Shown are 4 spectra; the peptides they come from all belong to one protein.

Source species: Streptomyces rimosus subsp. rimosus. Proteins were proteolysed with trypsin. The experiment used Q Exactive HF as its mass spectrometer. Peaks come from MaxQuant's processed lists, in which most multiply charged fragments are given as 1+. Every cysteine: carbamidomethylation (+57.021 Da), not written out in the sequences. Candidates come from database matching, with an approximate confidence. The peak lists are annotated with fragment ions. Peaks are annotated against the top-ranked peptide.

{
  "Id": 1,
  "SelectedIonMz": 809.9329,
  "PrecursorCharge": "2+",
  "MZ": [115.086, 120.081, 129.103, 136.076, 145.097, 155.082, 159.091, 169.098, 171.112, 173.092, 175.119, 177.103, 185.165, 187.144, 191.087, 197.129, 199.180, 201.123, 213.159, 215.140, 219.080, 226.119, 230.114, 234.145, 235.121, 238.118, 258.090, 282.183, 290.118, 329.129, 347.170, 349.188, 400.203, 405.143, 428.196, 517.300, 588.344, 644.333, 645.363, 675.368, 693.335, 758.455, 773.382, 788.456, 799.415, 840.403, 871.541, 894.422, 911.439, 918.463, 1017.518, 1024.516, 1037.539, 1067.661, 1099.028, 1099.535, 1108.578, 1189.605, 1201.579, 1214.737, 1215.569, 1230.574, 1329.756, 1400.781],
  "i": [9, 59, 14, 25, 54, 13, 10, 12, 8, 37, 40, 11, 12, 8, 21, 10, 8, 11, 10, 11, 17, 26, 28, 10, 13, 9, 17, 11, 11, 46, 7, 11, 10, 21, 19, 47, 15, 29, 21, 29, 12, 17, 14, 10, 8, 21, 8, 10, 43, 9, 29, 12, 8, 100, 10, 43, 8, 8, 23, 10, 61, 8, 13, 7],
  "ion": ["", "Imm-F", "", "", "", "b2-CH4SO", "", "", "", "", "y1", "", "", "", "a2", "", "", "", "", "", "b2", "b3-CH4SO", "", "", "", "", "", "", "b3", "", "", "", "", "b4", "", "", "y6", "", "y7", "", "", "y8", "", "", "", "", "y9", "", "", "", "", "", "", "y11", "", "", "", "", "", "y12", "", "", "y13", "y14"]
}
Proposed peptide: M(ox)AADFPVILGGAALTR [0.99]

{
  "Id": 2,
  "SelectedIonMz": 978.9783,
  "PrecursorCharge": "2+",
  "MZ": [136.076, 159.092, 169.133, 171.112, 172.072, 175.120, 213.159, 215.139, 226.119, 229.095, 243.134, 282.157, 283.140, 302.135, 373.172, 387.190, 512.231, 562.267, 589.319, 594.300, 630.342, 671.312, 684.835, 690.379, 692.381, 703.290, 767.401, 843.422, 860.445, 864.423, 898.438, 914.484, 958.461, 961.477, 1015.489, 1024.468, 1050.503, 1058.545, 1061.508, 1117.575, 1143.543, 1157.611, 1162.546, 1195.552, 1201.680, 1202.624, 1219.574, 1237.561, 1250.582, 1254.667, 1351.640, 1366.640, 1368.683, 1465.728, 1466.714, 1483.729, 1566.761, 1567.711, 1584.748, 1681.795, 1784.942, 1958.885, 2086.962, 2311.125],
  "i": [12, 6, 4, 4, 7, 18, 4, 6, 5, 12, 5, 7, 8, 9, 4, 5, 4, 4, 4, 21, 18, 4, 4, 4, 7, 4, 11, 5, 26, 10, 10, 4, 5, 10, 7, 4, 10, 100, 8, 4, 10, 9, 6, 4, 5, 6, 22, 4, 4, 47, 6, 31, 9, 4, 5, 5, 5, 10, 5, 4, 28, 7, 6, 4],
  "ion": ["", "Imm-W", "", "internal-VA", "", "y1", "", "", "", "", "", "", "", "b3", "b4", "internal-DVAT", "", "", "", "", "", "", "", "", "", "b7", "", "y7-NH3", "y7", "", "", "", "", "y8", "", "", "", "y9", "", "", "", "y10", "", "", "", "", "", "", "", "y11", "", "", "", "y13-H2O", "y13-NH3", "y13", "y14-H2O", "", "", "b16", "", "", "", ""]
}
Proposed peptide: SDVATDNPVPTPPFWGTR [0.99]

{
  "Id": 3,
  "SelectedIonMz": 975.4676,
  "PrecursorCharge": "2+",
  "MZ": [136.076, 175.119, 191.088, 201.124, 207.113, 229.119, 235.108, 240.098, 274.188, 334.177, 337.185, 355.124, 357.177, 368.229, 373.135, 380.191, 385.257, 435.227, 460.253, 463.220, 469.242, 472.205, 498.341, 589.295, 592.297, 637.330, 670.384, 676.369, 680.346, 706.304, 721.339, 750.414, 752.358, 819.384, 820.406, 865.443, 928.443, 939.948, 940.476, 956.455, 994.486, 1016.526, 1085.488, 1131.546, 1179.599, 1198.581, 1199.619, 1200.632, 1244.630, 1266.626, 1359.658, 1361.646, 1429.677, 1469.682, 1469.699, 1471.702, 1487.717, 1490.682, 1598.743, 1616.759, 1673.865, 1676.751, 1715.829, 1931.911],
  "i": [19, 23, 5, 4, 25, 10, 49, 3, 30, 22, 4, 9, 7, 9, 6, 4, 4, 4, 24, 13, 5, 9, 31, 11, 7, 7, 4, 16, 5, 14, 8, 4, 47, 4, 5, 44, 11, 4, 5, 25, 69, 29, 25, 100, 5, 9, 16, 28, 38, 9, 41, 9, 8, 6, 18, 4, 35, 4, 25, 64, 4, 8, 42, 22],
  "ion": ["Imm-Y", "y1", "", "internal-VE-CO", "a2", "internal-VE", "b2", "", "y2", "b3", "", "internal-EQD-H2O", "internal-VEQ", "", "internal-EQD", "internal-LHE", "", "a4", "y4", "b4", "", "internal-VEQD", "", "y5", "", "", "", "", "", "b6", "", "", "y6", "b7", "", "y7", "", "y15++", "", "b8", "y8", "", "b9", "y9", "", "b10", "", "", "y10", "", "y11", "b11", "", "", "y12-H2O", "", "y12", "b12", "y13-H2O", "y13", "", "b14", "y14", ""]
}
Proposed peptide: AYVEQDLHEIYEGEVR [0.99]

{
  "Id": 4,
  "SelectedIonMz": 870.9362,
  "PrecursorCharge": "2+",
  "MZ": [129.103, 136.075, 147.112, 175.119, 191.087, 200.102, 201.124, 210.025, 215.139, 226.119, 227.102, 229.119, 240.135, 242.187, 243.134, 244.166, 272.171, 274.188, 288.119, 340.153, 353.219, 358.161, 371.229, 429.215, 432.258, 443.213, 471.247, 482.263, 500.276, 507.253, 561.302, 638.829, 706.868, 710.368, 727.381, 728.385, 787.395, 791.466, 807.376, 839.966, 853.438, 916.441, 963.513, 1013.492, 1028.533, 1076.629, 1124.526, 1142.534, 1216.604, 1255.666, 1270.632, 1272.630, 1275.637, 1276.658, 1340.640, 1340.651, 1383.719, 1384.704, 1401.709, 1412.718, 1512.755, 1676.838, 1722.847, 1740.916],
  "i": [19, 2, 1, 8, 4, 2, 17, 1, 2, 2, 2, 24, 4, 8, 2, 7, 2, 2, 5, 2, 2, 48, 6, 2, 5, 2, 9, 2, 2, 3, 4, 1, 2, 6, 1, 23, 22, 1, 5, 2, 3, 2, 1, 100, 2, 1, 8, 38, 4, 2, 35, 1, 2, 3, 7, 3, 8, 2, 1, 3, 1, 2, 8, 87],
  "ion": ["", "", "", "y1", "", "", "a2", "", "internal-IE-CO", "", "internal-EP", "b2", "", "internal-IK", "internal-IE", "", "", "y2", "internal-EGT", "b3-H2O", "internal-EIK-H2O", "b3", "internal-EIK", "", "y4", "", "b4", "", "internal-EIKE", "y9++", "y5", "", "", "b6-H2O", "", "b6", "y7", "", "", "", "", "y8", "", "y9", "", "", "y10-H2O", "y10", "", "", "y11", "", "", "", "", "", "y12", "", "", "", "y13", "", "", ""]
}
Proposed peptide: DIEIKEPEPEEGTVR [0.99]

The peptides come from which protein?
Methionine synthase (metH, A0ABY3Z9Q1).

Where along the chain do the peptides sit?
MAADFPVILGGAALTR (813-828), AYVEQDLHEIYEGEVR (829-844), DIEIKEPEPEEGTVR (883-897), SDVATDNPVPTPPFWGTR (898-915).

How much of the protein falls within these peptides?
Together they cover 65 out of 1169 residues (6%).